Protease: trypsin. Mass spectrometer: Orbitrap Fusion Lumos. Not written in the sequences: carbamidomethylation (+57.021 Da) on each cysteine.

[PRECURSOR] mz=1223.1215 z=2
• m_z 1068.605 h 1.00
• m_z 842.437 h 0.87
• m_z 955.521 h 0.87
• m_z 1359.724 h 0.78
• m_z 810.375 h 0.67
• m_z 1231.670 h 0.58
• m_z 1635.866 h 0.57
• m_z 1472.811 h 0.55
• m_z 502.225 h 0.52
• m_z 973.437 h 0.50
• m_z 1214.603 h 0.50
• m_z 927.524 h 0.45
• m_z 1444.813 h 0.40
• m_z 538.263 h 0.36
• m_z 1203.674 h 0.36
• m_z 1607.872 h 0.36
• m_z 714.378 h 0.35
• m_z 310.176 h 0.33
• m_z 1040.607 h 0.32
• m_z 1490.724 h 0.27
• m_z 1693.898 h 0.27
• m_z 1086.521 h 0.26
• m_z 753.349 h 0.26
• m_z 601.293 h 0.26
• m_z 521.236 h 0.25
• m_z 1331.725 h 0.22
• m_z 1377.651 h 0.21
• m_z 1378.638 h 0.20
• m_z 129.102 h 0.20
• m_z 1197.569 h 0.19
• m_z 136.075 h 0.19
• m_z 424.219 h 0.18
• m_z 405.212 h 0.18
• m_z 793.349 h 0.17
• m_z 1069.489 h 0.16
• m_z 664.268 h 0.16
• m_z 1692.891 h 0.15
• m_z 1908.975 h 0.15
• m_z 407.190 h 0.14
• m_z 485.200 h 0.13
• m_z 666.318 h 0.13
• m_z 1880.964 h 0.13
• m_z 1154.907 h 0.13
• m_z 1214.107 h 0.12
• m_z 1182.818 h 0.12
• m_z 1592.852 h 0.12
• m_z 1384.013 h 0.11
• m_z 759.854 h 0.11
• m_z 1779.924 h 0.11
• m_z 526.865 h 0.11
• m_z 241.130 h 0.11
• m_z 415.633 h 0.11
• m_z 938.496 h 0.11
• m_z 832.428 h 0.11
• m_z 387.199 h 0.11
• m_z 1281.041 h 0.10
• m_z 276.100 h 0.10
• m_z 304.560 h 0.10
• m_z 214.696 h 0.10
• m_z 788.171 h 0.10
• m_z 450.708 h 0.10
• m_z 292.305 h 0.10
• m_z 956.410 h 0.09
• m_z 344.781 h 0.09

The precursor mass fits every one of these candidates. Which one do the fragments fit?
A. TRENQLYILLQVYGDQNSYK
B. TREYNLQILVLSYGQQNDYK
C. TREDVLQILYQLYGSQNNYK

C, namely TREDVLQILYQLYGSQNNYK. Matches (b and y ions) = 2 for A, 2 for B and 23 for C.

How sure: 99%
Assignments: {"y1-H2O": 129.10, "Y immonium": 136.08, "b2-NH3": 241.13, "y2": 310.18, "b3": 387.20, "int(LYQ)": 405.21, "y3-NH3": 407.19, "y3": 424.22, "b4-NH3": 485.20, "b4": 502.23, "y4-NH3": 521.24, "y4": 538.26, "b5": 601.29, "y5": 666.32, "b6": 714.38, "y6": 753.35, "y7-NH3": 793.35, "y7": 810.38, "b7": 842.44, "a8": 927.52, "b8-NH3": 938.50, "b8": 955.52, "y8-NH3": 956.41, "y8": 973.44, "a9": 1040.61, "b9": 1068.61, "y9-NH3": 1069.49, "y9": 1086.52, "a10": 1203.67, "precursor-H2O++": 1214.11, "b10": 1231.67, "a11": 1331.73, "b11": 1359.72, "y11": 1377.65, "a12": 1444.81, "b12": 1472.81, "y12": 1490.72, "a13": 1607.87, "b13": 1635.87, "b14": 1692.89, "b14 iso1": 1693.90, "b15": 1779.92}